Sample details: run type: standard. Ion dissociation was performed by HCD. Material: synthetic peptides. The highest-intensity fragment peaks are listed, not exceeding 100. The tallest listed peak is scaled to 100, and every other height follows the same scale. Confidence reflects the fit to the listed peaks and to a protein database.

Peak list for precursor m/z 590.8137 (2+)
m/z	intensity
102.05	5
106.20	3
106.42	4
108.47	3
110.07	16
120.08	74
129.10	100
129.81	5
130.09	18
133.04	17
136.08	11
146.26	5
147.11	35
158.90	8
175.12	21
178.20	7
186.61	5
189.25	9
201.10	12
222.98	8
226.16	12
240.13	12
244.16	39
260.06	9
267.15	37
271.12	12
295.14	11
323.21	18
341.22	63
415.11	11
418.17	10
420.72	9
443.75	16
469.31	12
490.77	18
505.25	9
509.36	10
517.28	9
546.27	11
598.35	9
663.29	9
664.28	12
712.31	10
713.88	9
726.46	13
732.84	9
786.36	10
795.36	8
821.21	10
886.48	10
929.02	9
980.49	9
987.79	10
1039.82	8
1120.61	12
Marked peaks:
147.11 y1
244.16 y2
341.22 y3
469.31 y4
598.35 y5
726.46 y6
886.48 y7
443.75 y7++
517.28 y8++
295.14 b2
712.31 b5
129.10 y1-H2O
130.09 y1-NH3
226.16 y2-H2O
323.21 y3-H2O
267.15 a2
418.17 internal C(+57.02)KE
546.27 internal C(+57.02)KEK
102.05 Imm-E
120.08 Imm-F
133.04 Imm-C(cam)
Leading candidate: FFC(+57.02)KEKPPK (confidence 99%)
Modified residues: carbamidomethylation on C3
Chemical formula: C56H85N13O13S
Error: +1.5 ppm
Observed mass: 1179.613 Da